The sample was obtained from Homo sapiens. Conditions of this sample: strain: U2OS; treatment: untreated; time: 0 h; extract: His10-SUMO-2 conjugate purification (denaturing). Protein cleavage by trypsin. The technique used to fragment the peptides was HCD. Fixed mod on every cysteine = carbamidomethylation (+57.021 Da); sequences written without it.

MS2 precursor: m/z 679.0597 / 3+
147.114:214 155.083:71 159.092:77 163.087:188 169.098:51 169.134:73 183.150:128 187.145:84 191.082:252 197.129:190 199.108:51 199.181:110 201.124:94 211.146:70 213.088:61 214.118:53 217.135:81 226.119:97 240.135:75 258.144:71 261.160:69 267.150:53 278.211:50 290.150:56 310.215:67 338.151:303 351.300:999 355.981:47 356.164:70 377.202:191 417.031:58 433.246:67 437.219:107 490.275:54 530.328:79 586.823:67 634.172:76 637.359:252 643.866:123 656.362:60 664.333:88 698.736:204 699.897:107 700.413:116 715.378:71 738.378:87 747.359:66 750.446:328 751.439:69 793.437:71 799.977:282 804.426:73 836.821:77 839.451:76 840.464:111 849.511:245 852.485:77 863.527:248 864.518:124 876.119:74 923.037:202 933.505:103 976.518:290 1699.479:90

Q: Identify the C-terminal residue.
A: K, that is, lysine.

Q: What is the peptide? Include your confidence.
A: [Carbamyl]-FFVVFRHPVLIFITEK, 0.99

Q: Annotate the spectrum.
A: 147.114 is y1; 163.087 is a1; 169.134 is PV-CO internal; 191.082 is b1; 197.129 is PV internal; 258.144 is y2-H2O; 261.160 is IF internal; 310.215 is PVL internal; 338.151 is b2; 377.202 is y3; 437.219 is b3; 530.328 is y9++; 586.823 is b9++; 637.359 is y5; 750.446 is y6; 799.977 is y13++; 839.451 is b6; 849.511 is y14++; 863.527 is y7; 923.037 is y15++; 976.518 is b7